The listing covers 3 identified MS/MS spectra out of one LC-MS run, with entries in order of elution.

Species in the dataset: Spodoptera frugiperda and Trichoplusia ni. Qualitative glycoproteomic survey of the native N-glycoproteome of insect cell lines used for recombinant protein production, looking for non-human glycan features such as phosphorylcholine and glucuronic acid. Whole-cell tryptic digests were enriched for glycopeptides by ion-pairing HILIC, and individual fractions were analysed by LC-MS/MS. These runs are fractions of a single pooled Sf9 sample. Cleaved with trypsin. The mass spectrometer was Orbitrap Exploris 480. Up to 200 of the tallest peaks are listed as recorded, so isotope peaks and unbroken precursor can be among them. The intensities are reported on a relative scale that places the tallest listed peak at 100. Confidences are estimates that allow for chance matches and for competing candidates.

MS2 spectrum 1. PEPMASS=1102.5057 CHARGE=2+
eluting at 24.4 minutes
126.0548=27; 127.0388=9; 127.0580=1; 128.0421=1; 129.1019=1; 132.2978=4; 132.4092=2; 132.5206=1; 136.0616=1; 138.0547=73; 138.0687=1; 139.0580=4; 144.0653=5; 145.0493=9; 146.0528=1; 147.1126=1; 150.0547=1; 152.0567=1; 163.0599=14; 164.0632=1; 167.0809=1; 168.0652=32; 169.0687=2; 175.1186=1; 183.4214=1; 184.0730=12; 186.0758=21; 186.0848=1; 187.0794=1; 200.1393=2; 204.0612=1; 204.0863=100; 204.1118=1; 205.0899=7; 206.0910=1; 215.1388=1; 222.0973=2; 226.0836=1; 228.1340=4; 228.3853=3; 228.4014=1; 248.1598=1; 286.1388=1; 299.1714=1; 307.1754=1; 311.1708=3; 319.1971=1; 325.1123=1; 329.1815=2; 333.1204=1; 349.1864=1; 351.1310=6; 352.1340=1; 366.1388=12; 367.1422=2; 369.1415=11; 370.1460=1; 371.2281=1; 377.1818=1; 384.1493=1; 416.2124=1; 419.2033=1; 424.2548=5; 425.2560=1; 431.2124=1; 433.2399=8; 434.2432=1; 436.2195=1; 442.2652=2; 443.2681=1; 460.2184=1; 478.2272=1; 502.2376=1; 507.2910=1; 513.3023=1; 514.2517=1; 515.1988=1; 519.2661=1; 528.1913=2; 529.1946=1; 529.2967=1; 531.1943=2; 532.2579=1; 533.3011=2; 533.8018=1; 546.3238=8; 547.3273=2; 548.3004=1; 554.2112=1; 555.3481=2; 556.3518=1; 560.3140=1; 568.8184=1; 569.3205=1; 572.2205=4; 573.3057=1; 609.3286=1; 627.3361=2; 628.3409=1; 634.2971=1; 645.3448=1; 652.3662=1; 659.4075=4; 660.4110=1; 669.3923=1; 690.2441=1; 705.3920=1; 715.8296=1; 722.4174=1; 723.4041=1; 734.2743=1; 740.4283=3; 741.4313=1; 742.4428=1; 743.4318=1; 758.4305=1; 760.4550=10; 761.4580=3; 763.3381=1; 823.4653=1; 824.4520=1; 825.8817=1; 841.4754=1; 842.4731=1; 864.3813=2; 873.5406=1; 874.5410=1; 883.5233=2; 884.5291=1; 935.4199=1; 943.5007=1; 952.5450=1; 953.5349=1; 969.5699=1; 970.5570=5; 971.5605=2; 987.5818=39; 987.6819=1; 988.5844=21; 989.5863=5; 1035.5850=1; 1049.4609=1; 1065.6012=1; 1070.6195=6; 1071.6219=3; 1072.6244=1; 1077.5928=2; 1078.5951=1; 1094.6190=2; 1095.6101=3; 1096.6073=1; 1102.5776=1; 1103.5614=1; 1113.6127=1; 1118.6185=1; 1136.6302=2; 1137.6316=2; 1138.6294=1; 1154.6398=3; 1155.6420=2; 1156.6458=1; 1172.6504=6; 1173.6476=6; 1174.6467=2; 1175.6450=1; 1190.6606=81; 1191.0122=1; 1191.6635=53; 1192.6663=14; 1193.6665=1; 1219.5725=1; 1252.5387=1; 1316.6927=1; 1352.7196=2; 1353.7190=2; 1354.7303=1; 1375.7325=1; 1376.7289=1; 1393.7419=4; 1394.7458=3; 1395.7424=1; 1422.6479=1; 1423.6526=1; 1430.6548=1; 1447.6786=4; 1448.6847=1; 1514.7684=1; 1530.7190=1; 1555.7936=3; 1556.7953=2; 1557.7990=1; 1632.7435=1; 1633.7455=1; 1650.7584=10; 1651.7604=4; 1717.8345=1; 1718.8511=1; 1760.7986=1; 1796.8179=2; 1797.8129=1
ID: NITIINATK with an N-glycan of composition HexNAc2Hex5 (+1216.423 Da); the site is not settled
Confidence: fairly confident, 90%
Labelled peaks: y1-H2O (129.10), ox HexNAc fragment (138.05), ox HexNAc fragment iso1 (139.06), ox HexNAc fragment (144.07), ox HexNAc-2H2O (168.07), ox HexNAc-2H2O iso1 (169.07), ox HexNAc-H2O (186.08), ox HexNAc-H2O iso1 (187.08), a2 (200.14), ox HexNAc (204.09), ox HexNAc iso1 (205.09), ox HexNAc iso2 (206.09), int. IT (215.14), b2 (228.13), y2 (248.16), int. INA (299.17), b3-H2O (311.17), y3 (319.20), b3 (329.18), ox HexHexNAc (366.14), ox HexHexNAc iso1 (367.14), b4-H2O (424.25), b4-H2O iso1 (425.26), y4 (433.24), y4 iso1 (434.24), b4 (442.27), b4 iso1 (443.27), ox Hex2HexNAc (528.19), ox Hex2HexNAc iso1 (529.19), y5 (546.32), y5 iso1 (547.33), b5 (555.35), b5 iso1 (556.35), y6 (659.41), y6 iso1 (660.41), b7-NH3 (723.40), b7 (740.43), b7 iso1 (741.43), y7 (760.46), y7 iso1 (761.46), b8 (841.48), b8 iso1 (842.47), Y0 (987.58), Y0 iso1 (988.58), Y0 iso2 (989.59), Y1 (1190.66), Y1 iso1 (1191.66), Y1 iso2 (1192.67), Y1 iso3 (1193.67), Y2 (1393.74), Y2 iso1 (1394.75), Y2 iso2 (1395.74), Y3 (1555.79), Y3 iso1 (1556.80), Y3 iso2 (1557.80)

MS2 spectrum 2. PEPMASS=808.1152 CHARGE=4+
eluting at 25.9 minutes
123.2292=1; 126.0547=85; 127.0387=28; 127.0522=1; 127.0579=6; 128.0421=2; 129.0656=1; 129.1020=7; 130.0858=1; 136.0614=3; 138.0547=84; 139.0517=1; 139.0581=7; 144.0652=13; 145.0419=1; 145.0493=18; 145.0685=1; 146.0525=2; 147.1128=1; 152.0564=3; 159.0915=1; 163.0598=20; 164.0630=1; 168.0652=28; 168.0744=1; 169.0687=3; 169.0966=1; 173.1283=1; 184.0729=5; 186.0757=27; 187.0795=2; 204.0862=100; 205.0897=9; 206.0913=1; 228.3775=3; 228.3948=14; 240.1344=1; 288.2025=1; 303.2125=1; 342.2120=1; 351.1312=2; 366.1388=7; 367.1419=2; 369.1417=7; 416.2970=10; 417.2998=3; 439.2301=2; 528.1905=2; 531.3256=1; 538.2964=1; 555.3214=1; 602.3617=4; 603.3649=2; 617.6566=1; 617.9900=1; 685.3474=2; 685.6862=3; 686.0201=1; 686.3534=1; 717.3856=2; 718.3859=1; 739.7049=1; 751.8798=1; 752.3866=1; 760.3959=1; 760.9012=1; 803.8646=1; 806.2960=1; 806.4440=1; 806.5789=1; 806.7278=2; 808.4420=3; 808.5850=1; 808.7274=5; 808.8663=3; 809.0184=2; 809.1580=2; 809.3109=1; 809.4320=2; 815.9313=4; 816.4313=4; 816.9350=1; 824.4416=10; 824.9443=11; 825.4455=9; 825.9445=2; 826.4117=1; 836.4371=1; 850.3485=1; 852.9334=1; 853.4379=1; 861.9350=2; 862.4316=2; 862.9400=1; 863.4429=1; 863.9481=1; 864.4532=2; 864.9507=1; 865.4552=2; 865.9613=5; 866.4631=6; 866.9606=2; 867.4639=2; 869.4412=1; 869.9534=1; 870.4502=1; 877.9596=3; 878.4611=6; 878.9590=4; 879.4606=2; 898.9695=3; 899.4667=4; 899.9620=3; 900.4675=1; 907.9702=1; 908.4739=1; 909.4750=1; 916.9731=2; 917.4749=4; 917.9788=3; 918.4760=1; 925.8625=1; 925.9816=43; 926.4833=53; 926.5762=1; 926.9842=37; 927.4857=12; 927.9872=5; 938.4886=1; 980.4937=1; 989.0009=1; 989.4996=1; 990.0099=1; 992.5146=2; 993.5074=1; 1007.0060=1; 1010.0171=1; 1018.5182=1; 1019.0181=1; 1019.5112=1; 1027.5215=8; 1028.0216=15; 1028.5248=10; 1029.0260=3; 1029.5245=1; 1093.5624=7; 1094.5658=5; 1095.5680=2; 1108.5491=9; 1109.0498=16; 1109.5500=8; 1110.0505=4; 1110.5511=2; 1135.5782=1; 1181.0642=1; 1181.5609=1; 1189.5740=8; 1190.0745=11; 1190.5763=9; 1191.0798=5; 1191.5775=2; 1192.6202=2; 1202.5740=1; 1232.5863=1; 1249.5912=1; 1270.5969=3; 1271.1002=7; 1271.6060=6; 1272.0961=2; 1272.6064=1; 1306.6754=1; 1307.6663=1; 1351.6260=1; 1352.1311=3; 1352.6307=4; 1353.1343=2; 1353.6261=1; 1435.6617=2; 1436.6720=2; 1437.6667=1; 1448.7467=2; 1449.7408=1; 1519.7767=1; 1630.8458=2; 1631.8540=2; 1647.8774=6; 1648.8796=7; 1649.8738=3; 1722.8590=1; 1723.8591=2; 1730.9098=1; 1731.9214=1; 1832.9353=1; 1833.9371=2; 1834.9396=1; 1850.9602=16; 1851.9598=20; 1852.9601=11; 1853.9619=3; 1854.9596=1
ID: KAAAN[+1581.5551]VTQFDADLRK
Confidence: fairly confident, 90%
Labelled peaks: y1-H2O (129.10), ox HexNAc fragment (138.05), ox HexNAc fragment iso1 (139.06), ox HexNAc fragment (144.07), ox HexNAc fragment iso1 (145.07), y1 (147.11), ox HexNAc-2H2O (168.07), ox HexNAc-2H2O iso1 (169.07), ox HexNAc-H2O (186.08), ox HexNAc-H2O iso1 (187.08), ox HexNAc (204.09), ox HexNAc iso1 (205.09), ox HexNAc iso2 (206.09), y2 (303.21), b4 (342.21), ox HexHexNAc (366.14), ox HexHexNAc iso1 (367.14), y3 (416.30), y3 iso1 (417.30), b5-NH3 (439.23), ox Hex2HexNAc (528.19), y4 (531.33), b6-NH3 (538.30), b6 (555.32), y5 (602.36), y5 iso1 (603.36), Y2+++ (685.35), Y2+++ iso1 (685.69), Y2+++ iso2 (686.02), Y2+++ iso3 (686.35), y6 (717.39), y6 iso1 (718.39), y14++ (760.40), y14++ iso1 (760.90), Y0++ (824.44), Y0++ iso1 (824.94), Y0++ iso2 (825.45), Y0++ iso3 (825.94), y7 (864.45), y7 iso1 (865.46), Y1++ (925.98), Y1++ iso1 (926.48), Y1++ iso2 (926.98), Y1++ iso3 (927.49), y8 (992.51), Y2++ (1027.52), Y2++ iso1 (1028.02), Y2++ iso2 (1028.52), Y2++ iso3 (1029.03), y9 (1093.56), y9 iso1 (1094.57), y9 iso2 (1095.57), Y3++ (1108.55), Y3++ iso1 (1109.05), Y3++ iso2 (1109.55), Y3++ iso3 (1110.05), Y4++ (1189.57), Y4++ iso1 (1190.07), Y4++ iso2 (1190.58), Y4++ iso3 (1191.08), y10 (1192.62), b12 (1232.59), Y5++ (1270.60), Y5++ iso1 (1271.10), Y5++ iso2 (1271.61), y13 (1448.75), y13 iso1 (1449.74), Y0 (1647.88), Y0 iso1 (1648.88), Y0 iso2 (1649.87), Y1 (1850.96), Y1 iso1 (1851.96), Y1 iso2 (1852.96), Y1 iso3 (1853.96)

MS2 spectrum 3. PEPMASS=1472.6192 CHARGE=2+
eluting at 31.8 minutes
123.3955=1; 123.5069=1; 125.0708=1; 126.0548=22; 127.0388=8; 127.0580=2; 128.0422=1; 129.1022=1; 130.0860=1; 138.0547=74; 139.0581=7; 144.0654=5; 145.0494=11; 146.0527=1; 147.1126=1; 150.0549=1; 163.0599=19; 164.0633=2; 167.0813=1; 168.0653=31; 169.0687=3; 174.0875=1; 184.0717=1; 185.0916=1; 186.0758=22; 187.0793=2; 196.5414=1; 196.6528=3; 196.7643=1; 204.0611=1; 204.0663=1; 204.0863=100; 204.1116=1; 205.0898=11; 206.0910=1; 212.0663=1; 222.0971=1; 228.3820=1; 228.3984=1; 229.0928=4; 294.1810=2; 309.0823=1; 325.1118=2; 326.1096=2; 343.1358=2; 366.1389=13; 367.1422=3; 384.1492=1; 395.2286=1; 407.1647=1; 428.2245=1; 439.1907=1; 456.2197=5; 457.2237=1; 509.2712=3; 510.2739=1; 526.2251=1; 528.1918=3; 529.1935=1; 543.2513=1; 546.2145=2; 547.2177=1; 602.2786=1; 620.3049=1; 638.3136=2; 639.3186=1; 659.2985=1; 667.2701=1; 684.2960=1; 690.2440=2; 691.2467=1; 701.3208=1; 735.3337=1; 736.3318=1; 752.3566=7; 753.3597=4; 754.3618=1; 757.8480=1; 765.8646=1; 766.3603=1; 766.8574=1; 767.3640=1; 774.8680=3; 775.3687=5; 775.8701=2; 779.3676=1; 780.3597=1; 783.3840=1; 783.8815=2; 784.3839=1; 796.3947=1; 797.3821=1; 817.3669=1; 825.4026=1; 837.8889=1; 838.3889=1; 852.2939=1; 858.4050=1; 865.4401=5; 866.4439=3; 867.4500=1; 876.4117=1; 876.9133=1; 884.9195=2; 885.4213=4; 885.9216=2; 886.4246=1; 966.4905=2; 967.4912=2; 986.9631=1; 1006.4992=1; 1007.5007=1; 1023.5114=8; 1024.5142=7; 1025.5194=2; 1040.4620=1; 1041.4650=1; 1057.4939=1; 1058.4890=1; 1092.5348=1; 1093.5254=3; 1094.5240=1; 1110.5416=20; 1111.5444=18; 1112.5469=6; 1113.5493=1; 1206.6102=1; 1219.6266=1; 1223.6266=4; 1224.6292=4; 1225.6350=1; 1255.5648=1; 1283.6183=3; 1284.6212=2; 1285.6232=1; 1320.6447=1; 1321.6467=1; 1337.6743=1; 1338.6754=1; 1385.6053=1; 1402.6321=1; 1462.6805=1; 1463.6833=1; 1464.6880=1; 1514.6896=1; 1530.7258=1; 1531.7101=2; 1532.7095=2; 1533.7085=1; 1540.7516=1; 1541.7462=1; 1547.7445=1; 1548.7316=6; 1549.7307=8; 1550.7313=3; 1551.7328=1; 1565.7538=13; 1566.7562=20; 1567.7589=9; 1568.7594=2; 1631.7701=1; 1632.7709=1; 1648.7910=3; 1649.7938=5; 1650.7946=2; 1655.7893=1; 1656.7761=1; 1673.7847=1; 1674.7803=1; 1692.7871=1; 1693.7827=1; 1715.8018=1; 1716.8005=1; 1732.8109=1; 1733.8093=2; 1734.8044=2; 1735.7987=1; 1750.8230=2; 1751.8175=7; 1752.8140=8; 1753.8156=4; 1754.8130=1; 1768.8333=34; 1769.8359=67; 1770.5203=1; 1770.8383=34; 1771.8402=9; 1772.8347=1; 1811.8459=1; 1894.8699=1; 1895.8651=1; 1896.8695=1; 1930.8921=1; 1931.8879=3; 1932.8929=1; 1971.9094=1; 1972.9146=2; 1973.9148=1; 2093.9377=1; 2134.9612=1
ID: NNN[+1378.4757]ISGTLNENTFK
Confidence: fairly confident, 90%
Labelled peaks: y1-H2O (129.10), ox HexNAc fragment (138.05), ox HexNAc fragment iso1 (139.06), ox HexNAc fragment (144.07), y1 (147.11), ox HexNAc-2H2O (168.07), ox HexNAc-2H2O iso1 (169.07), ox HexNAc-H2O (186.08), ox HexNAc-H2O iso1 (187.08), ox HexNAc (204.09), ox HexNAc iso1 (205.09), ox HexNAc iso2 (206.09), b2-NH3 (212.07), b2 (229.09), y2 (294.18), b3-NH3 (326.11), b3 (343.14), ox HexHexNAc (366.14), ox HexHexNAc iso1 (367.14), y3 (395.23), a4 (428.22), b4 (456.22), b4 iso1 (457.22), y4 (509.27), y4 iso1 (510.27), ox Hex2HexNAc (528.19), ox Hex2HexNAc iso1 (529.19), y5 (638.31), y5 iso1 (639.32), b7-NH3 (684.30), y6-NH3 (735.33), y6-NH3 iso1 (736.33), y6 (752.36), y6 iso1 (753.36), y6 iso2 (754.36), Y0++ (783.38), Y0++ iso1 (783.88), Y0++ iso2 (784.38), y7 (865.44), y7 iso1 (866.44), y7 iso2 (867.45), Y1++ (884.92), Y1++ iso1 (885.42), Y1++ iso2 (885.92), Y1++ iso3 (886.42), y8 (966.49), y8 iso1 (967.49), y9 (1023.51), y9 iso1 (1024.51), y9 iso2 (1025.52), b10-NH3 (1040.46), b10-NH3 iso1 (1041.47), y10-H2O (1092.53), y10 (1110.54), y10 iso1 (1111.54), y10 iso2 (1112.55), y10 iso3 (1113.55), y11 (1223.63), y11 iso1 (1224.63), y11 iso2 (1225.64), y12 (1337.67), y12 iso1 (1338.68), Y0 (1565.75), Y0 iso1 (1566.76), Y0 iso2 (1567.76), Y0 iso3 (1568.76), Y1 (1768.83), Y1 iso1 (1769.84), Y1 iso2 (1770.84), Y1 iso3 (1771.84)